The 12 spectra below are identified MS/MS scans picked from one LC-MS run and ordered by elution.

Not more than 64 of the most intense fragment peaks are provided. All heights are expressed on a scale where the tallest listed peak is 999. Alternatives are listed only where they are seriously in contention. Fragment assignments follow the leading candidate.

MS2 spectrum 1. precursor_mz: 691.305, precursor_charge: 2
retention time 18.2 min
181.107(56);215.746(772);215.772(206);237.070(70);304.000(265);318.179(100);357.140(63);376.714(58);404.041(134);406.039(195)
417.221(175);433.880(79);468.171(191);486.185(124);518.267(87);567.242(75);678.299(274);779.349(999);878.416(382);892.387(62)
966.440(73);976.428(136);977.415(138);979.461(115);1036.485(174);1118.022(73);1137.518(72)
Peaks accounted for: y5 at 417.221 | y6 at 518.267 | y7 at 678.299 | y8 at 779.349 | y9 at 878.416 | y10 at 979.461 | y11 at 1036.485 | b5-H2O at 486.185
Leading candidate: ESEGTVTC(cam)TGAGGR (99%)
Elemental formula: C52H88N18O24S
From protein: Biorientation of chromosomes in cell division 1 like 1 (BOD1L1, A0AAA9T5M5)

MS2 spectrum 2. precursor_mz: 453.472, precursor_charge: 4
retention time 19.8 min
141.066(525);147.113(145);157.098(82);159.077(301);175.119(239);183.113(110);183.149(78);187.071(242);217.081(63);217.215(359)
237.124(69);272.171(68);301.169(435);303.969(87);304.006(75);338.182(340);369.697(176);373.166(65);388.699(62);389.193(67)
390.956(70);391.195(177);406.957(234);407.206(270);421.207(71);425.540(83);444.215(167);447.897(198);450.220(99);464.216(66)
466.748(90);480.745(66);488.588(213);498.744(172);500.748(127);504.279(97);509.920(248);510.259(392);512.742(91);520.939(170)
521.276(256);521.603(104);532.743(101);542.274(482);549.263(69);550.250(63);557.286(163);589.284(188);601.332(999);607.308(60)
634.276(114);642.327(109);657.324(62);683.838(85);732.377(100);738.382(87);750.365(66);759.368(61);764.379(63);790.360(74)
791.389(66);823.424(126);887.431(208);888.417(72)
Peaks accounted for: y1 at 175.119 | y3 at 391.195 | y4 at 504.279 | y5 at 601.332 | y5++ at 301.169 | y6 at 738.382 | y6++ at 369.697 | y11++ at 642.327 | y13++ at 764.379 | y13+++ at 509.920 | y14+++ at 542.274 | y14++++ at 406.957 | b2 at 187.071 | y13-CH4SO++ at 732.377 | b5-CH4SO at 464.216 | a2 at 159.077 | HVT internal at 338.182 | y14++++ iso1 at 407.206 | y13+++ iso1 at 510.259
Leading candidate: ADPPM(ox)AHVTHHPISER (99%)
Elemental formula: C77H119N25O24S
From protein: BOLA-NC1 protein (BOLA-NC1, Q2TBT0)

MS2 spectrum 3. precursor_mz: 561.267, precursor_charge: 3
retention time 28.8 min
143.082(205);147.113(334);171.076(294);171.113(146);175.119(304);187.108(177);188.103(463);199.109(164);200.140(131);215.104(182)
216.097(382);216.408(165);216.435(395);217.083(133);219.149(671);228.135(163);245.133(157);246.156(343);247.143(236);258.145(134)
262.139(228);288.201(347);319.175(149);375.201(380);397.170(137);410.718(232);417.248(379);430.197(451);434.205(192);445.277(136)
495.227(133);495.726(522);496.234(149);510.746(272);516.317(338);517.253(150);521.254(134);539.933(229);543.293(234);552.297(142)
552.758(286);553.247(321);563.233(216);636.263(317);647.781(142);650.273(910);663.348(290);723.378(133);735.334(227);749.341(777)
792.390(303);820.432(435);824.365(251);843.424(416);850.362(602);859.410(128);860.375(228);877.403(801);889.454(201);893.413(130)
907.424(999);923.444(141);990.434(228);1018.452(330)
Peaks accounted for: y1 at 147.113 | y4 at 445.277 | b4 at 517.253 | b6++ at 397.170 | y2-NH3 at 258.145 | parent-CH4SO+++ at 539.933
Leading candidate: HIEHM(ox)ESDELGLQK (90%)
Elemental formula: C70H112N20O26S
From protein: E3 ubiquitin protein ligase (RNF40, A0AAA9TGQ3)
Probable second peptide in the scan: NTDEM(ox)VELR, charge 2, m/z 561.76; its peaks: y1 at 175.119 | b2 at 216.097 | y2 at 288.201 | y3 at 417.248 | y4 at 516.317 | y5 at 663.348 | y6 at 792.390 | y7 at 907.424

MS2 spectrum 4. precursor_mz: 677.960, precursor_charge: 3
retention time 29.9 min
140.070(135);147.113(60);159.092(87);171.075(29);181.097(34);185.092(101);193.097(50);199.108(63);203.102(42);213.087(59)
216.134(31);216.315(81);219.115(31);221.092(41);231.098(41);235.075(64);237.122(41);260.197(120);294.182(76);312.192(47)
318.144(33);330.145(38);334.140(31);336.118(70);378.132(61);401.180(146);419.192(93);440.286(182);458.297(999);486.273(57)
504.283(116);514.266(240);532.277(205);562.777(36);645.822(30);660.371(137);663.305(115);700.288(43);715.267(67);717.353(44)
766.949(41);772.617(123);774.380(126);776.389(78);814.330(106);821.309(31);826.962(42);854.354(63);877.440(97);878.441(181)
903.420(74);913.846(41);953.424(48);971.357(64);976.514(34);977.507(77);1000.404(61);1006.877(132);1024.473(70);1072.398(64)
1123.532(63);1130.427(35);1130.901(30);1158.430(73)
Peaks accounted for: y1 at 147.113 | y9 at 717.353 | y10 at 774.380 | y11 at 903.420 | b3 at 401.180 | b6 at 700.288 | b7 at 814.330 | b8 at 1000.404 | imm W at 159.092
Leading candidate: REDPSDNWEEGGGGGGGVEK (90%)
Elemental formula: C82H122N26O35
From protein: CDV3 homolog (CDV3, E1BEM3)

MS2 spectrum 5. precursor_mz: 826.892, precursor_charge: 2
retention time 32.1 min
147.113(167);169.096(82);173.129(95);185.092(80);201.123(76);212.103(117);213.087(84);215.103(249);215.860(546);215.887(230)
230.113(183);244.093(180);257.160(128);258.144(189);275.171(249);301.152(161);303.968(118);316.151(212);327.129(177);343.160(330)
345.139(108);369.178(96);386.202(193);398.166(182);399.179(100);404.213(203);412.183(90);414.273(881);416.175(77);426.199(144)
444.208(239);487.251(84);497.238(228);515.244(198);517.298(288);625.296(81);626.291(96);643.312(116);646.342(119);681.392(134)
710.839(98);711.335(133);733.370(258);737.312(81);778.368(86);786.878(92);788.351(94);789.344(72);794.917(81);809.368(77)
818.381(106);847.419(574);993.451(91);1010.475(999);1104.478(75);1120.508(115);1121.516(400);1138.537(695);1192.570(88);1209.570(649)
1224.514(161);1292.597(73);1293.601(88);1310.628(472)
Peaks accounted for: y1 at 147.113 | y2 at 275.171 | y3 at 404.213 | y4 at 517.298 | y5 at 646.342 | y6 at 733.370 | y7 at 847.419 | y8 at 1010.475 | y9 at 1138.537 | y10 at 1209.570 | y11 at 1310.628 | b2 at 215.103 | b3 at 343.160 | b4 at 444.208 | b5 at 515.244 | b6 at 643.312 | y2-H2O at 257.160 | y2-NH3 at 258.144 | y3-H2O at 386.202 | y8-NH3 at 993.451 | y9-NH3 at 1121.516 | y11-H2O at 1292.597 | y11-NH3 at 1293.601 | y12-H2O++ at 710.839 | y12-NH3++ at 711.335 | b4-H2O at 426.199 | b5-H2O at 497.238 | b6-H2O at 625.296 | b7-H2O at 788.351 | b7-NH3 at 789.344 | a5 at 487.251 | parent-NH3++ at 818.381 | QT-H2O internal at 212.103 | QT internal at 230.113 | DQ internal at 244.093 | QTA internal at 301.152 | DQT-H2O internal at 327.129 | DQT internal at 345.139 | DQTA internal at 416.175
Leading candidate: VDQTAQYNSELEQK (99%)
Elemental formula: C69H109N19O28
From protein: GRIP and coiled-coil domain containing 2 (GCC2, E1BB16)

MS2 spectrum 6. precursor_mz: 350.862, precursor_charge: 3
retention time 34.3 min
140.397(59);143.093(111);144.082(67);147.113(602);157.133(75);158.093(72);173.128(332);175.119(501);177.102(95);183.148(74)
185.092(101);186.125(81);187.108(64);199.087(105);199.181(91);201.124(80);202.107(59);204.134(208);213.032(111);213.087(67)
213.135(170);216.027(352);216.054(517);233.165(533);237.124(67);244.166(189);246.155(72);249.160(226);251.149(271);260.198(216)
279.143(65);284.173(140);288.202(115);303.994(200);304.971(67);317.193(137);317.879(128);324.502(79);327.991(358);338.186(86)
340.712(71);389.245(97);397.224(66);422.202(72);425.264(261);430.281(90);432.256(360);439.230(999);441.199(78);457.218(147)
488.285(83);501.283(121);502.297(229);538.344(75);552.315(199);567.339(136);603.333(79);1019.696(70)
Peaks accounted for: y1 at 175.119 | y2 at 246.155 | y3 at 317.193 | y4 at 430.281 | y5 at 567.339 | y5++ at 284.173 | y6++ at 340.712 | y7++ at 389.245 | y1-NH3 at 158.093
Leading candidate: GDTPLHIAAR (90%)
Elemental formula: C45H75N15O14

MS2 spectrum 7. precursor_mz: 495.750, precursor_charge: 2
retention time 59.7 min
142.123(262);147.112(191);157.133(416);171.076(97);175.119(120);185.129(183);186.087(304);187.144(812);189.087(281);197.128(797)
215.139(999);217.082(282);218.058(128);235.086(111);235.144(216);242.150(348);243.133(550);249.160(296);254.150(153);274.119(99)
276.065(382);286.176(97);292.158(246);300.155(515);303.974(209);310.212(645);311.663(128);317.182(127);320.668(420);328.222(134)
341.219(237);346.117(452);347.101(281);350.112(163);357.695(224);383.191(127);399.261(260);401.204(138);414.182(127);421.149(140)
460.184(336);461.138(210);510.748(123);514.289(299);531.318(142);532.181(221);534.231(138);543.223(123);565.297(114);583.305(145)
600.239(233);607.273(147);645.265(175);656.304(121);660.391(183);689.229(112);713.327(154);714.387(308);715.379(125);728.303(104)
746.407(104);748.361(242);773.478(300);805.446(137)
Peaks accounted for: y3 at 317.182 | b2 at 215.139 | b3 at 328.222 | b4 at 399.261 | b5 at 514.289 | y2-H2O at 242.150 | y2-NH3 at 243.133 | y3-NH3 at 300.155 | y4-NH3 at 460.184 | y6-H2O at 645.265 | b2-H2O at 197.128 | b3-H2O at 310.212 | b6-H2O at 656.304 | b7-H2O at 713.327 | a2 at 187.144 | TIA internal at 286.176 | C(cam)GQ internal at 346.117 | ADC(cam) internal at 347.101 | TIAD internal at 401.204
Leading candidate: ITIADC(cam)GQI (99%)
Elemental formula: C41H71N11O15S

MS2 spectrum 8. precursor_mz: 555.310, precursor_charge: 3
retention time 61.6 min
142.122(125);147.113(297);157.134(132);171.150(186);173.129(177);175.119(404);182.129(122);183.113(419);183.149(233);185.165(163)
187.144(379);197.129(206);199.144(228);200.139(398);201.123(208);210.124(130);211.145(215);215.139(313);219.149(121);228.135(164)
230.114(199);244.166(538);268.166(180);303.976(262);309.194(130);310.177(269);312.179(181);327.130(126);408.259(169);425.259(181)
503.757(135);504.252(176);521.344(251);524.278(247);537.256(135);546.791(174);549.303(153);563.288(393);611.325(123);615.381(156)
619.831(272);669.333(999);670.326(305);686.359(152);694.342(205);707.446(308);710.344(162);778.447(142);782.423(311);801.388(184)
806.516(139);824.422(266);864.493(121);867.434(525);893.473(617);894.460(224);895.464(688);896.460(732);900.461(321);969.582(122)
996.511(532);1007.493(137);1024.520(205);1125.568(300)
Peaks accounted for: y1 at 175.119 | y2 at 312.179 | y3 at 425.259 | y5 at 669.333 | y6 at 782.423 | y7 at 896.460 | y8 at 1024.520 | y9 at 1125.568 | y9++ at 563.288 | y10++ at 619.831 | b2 at 228.135 | y8-NH3 at 1007.493 | y8-H2O++ at 503.757 | y8-NH3++ at 504.252 | b2-H2O at 210.124 | b3-H2O at 309.194 | b3-NH3 at 310.177 | b4-H2O at 408.259 | b5-H2O at 521.344 | b8-H2O at 864.493 | a2 at 200.139 | parent-H2O+++ at 549.303
Leading candidate: QVVVITQNIDELHR (99%)
Elemental formula: C72H122N22O23
From protein: NAD-dependent protein deacylase sirtuin-5, mitochondrial (SIRT5, Q3ZBQ0)

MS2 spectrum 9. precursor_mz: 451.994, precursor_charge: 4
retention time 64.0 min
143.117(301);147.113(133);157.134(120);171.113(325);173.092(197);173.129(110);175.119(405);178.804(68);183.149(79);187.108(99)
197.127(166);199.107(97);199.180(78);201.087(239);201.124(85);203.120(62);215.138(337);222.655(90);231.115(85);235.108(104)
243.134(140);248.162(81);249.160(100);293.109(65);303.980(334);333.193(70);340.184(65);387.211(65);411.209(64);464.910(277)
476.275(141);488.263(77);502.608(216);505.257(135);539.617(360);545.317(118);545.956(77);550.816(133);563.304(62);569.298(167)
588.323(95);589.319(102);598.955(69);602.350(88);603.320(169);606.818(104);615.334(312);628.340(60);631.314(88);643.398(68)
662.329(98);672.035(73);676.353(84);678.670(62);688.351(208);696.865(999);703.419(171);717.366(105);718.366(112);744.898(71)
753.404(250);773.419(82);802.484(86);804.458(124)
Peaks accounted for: y1 at 175.119 | y3++ at 222.655 | y8++ at 550.816 | y9++ at 615.334 | y10++ at 696.865 | y10+++ at 464.910 | y11++ at 753.404 | y11+++ at 502.608 | y13+++ at 569.298 | b2 at 171.113 | y9-NH3++ at 606.818 | y10-NH3++ at 688.351 | y11-NH3++ at 744.898 | a2 at 143.117 | AE-CO internal at 173.092 | AE internal at 201.087 | EI-CO internal at 215.138 | EI internal at 243.134
Leading candidate: VAEIYEEELRELRR (99%)
Elemental formula: C78H129N23O26

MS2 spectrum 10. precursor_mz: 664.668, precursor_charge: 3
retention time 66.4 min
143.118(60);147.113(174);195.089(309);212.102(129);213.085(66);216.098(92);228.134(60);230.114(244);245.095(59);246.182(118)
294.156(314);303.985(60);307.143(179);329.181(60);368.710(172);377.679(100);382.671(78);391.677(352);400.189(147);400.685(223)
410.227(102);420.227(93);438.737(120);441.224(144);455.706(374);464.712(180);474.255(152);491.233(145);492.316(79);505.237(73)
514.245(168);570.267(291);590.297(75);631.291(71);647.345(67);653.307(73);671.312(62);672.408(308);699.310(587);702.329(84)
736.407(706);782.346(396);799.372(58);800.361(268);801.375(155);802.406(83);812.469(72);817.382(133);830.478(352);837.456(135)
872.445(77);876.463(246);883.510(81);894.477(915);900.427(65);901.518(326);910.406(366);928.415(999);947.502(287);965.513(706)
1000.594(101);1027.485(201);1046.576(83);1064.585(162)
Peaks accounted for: y1 at 147.113 | y2 at 246.182 | y4 at 492.316 | y6 at 736.407 | y6++ at 368.710 | y7 at 837.456 | y8 at 894.477 | y9 at 965.513 | y10 at 1064.585 | y12++ at 647.345 | b2 at 195.089 | b3 at 294.156 | b4 at 441.224 | b5 at 570.267 | b6 at 699.310 | b7 at 800.361 | b7++ at 400.685 | b8 at 928.415 | b8++ at 464.712 | b9 at 1027.485 | b9++ at 514.245 | y6-CH4SO at 672.408 | y7-H2O++ at 410.227 | y8-CH4SO at 830.478 | y8-H2O at 876.463 | y8-H2O++ at 438.737 | y9-CH4SO at 901.518 | y9-H2O at 947.502 | y9-H2O++ at 474.255 | y10-H2O at 1046.576 | b7-H2O at 782.346 | b7-H2O++ at 391.677 | b8-H2O at 910.406 | b8-H2O++ at 455.706 | b9-H2O++ at 505.237 | a6 at 671.312 | a8 at 900.427 | TQ-H2O internal at 212.102 | QV internal at 228.134 | TQ internal at 230.114 | PM(ox) internal at 245.095 | TQV internal at 329.181 | PM(ox)FV internal at 491.233 | PM(ox)FVV internal at 590.297
Leading candidate: GHVFEETQVAGTPM(ox)FVVK (99%)
Elemental formula: C90H138N22O27S
From protein: Elongation factor 2 (EEF2, Q3SYU2)

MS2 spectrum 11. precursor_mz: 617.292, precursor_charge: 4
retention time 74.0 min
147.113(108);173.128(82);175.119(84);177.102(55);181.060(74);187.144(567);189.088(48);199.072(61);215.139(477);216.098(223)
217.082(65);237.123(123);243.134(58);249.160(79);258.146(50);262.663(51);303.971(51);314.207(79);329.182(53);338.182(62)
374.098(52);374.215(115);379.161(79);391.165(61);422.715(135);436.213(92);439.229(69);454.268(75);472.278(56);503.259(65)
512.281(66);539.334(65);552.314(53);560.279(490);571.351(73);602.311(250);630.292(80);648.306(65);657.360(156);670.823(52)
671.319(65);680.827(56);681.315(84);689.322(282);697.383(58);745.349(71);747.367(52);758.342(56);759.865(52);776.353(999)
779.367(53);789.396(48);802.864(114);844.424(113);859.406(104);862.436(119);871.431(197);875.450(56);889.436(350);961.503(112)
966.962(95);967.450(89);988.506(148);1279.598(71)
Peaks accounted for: y1 at 147.113 | y11++ at 680.827 | y12++ at 745.349 | y13++ at 802.864 | y14++ at 859.406 | y16++ at 966.962 | b8 at 862.436 | b8-H2O at 844.424
Leading candidate: LGFSESQIDEIDHDYERDGLK (90%)
Elemental formula: C106H160N28O40
From protein: Receptor-interacting serine/threonine-protein kinase 1 (RIPK1, A0AAF6DMH7)
Probable second peptide in the scan: TLVSAVGSM(ox)VLSEGEAQR, charge 3, m/z 617.32; its peaks: y1 at 175.119 | b2 at 215.139 | b3 at 314.207 | y3 at 374.215 | b5 at 472.278 | y4 at 503.259 | y5 at 560.279 | y6 at 689.322 | y7 at 776.353 | y8 at 889.436 | b10 at 961.503 | y9 at 988.506 | y12 at 1279.598

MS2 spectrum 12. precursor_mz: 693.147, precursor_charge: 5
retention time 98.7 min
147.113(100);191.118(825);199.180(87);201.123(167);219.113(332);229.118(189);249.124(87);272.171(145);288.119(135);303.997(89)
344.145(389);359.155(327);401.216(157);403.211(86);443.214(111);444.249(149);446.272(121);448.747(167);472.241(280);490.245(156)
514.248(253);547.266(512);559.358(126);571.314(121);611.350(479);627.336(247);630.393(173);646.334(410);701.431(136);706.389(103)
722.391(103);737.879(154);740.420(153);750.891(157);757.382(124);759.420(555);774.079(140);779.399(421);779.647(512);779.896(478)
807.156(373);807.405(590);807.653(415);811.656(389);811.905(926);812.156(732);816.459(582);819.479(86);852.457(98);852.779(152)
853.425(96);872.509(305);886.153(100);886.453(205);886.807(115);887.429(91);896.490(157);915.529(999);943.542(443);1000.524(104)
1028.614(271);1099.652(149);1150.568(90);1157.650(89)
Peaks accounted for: y1 at 147.113 | y5 at 630.393 | y6 at 759.420 | y7 at 896.490 | y7++ at 448.747 | y12++ at 740.420 | y15+++ at 611.350 | y22+++ at 852.457 | y23+++ at 886.153 | y26+++ at 1000.524 | b2 at 219.113 | a2 at 191.118
Leading candidate: AFEDDDITHVEGSVDPVRDIEIIHEELQLK (90%)
Elemental formula: C151H237N39O54
From protein: Obg-like ATPase 1 (OLA1, Q2HJ33)
Probable second peptide in the scan: TGEAIVDAALSALR, charge 2, m/z 693.88; its peaks: b3 at 288.119 | b4 at 359.155 | y4 at 446.272 | b5 at 472.241 | y5 at 559.358 | b6 at 571.314 | y7 at 701.431 | y8 at 816.459 | y9 at 915.529 | y10 at 1028.614 | y11 at 1099.652

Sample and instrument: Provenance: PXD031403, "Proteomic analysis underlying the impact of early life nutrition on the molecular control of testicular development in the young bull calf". Sample from Bos taurus. Proteins were proteolysed with trypsin. Spectra were recorded on Q Exactive using HCD fragmentation.